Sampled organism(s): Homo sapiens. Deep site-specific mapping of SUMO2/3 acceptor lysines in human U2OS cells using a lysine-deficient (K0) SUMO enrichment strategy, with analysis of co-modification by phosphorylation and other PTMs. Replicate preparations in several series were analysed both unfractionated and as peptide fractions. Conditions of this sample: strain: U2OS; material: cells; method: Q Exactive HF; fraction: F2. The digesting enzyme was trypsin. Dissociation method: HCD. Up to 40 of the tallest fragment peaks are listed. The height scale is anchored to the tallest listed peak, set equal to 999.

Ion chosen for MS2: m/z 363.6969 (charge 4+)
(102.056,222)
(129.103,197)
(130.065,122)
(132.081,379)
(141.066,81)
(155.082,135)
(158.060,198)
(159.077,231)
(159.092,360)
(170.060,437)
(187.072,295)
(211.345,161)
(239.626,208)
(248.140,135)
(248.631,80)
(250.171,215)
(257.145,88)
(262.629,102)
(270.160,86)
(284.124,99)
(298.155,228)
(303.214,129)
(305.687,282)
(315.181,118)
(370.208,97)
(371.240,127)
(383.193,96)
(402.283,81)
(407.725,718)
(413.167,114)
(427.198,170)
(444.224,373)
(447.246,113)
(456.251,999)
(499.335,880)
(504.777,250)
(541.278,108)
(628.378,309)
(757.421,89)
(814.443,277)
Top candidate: WKEPPGEEPVRK, very high, 99%
Modifications: none
Molecular formula: C66H102N18O19
Theoretical neutral mass: 1450.7569 Da
Intensity explained: 77%
Backbone bonds with an ion: 9 of 11
Protein: Spindlin interactor and repressor of chromatin-binding protein (SPINDOC, Q9BUA3)
Protein positions: 219-230
Species: Homo sapiens
Neutral mass: 1450.758 Da
Ions assigned: y8++ = 456.251 | y4 = 499.335 | y7++ = 407.725 | b3 = 444.224 | Imm-W = 159.092 | y5 = 628.378 | int. GE = 187.072 | y5-H2O++ = 305.687 | y7 = 814.443 | y9++ = 504.777 | int. GE-CO = 159.077 | b2-NH3 = 298.155 | Imm-E = 102.056 | y4++ = 250.171 | y1-H2O = 129.103 | b3-NH3 = 427.198 | int. PG = 155.082 | y2 = 303.214 | b2 = 315.181 | int. PGEE = 413.167 | y8-H2O++ = 447.246 | b4 = 541.278 | b4-NH3++ = 262.629 | int. PGE = 284.124 | y6-H2O++ = 370.208 | y6 = 757.421 | y3 = 402.283